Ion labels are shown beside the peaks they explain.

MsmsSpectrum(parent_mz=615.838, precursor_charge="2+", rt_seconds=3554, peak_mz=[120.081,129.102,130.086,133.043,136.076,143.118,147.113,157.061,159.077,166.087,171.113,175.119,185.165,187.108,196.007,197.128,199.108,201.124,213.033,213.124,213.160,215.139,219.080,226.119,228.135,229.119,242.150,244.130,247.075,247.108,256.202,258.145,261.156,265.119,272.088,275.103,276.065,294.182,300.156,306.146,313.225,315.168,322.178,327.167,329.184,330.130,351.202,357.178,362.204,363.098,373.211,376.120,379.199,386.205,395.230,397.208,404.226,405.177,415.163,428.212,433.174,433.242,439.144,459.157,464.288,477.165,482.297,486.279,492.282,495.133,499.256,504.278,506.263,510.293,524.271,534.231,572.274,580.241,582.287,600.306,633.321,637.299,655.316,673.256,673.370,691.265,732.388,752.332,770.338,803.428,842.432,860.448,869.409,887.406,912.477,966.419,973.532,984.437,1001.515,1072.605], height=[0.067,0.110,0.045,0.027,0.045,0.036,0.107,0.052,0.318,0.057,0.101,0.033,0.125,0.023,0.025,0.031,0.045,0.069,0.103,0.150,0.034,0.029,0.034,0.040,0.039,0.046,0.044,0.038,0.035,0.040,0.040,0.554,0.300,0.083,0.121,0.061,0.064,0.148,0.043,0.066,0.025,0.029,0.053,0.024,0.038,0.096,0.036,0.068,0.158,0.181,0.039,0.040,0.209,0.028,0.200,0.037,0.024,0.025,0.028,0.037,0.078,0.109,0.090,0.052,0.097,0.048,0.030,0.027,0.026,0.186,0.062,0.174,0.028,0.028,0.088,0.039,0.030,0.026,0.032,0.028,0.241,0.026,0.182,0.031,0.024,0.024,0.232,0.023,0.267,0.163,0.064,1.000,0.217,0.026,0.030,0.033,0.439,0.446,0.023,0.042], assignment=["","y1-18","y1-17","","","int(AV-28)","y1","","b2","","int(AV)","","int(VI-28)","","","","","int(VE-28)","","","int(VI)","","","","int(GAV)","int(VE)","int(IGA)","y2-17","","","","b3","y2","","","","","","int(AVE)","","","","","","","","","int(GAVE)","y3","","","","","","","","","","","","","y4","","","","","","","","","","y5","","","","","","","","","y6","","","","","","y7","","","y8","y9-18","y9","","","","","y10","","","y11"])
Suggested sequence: SAVIGAVEAATNK
Estimated confidence: 0.99
Mods: none | Molecular formula: C52H91N15O19 | Cleavages seen: 11 of 12 | Measured neutral mass: 1229.661 Da | Residues the ladder does not order: S1-A2
Looks chimeric with: SC(+57.02)DVDMETFK [z=2] - y2 = 294.18; b3 = 363.10; y3 = 395.23; y4 = 524.27; y5 = 655.32; y6 = 770.34; y7 = 869.41; y8 = 984.44

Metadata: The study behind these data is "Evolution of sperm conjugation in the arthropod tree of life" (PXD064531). Conditions of this sample: organism: Cuerna striata; material: spermatostyles (pooled from several males); extract: SDS-PAGE gel slice, in-gel tryptic digest; fraction: gel slice 4. The peptides come from proteins digested with trypsin. The experiment used Orbitrap Fusion Lumos as its mass spectrometer.